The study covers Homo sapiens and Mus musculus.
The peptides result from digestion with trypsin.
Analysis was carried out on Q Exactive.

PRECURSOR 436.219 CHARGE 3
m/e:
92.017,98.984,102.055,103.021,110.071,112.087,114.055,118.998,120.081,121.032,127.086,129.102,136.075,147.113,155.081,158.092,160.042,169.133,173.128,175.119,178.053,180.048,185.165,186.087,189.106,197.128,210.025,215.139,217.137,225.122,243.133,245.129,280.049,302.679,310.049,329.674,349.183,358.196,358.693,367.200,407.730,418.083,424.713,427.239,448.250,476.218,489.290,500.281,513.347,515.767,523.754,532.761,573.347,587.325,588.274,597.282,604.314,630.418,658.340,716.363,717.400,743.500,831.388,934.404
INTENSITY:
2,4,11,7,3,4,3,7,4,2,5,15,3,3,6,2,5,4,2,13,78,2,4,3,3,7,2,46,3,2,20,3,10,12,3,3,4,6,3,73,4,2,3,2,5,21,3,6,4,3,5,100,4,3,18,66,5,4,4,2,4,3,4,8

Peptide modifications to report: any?
Negative.

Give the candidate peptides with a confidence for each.
- LELCDERVSSR (99%)

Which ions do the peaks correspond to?
y1 (175.119) | y3 (349.183) | y4 (448.250) | y5(2+) (302.679) | y6(2+) (367.200) | y7(2+) (424.713) | y8(2+) (476.218) | y9(2+) (532.761) | y10(2+) (597.282) | b2 (243.133) | y1-NH3 (158.092) | y5-NH3 (587.325) | y6-NH3 (716.363) | y6-H2O(2+) (358.196) | y7-NH3 (831.388) | y8-NH3 (934.404) | y9-H2O(2+) (523.754) | y10-H2O(2+) (588.274) | b2-H2O (225.122) | a2 (215.139) | imm E (102.055) | imm R-NH3 (112.087)

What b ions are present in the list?
b2.

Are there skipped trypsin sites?
The number of missed sites is 1: after R7.

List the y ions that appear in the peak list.
y1, y3, y4, y5, y6, y7, y8, y9 and y10.

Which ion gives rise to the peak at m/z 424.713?
The annotation at m/z 424.713 is y7(2+), which stands for the last 7 residues (DERVSSR), charge 2+.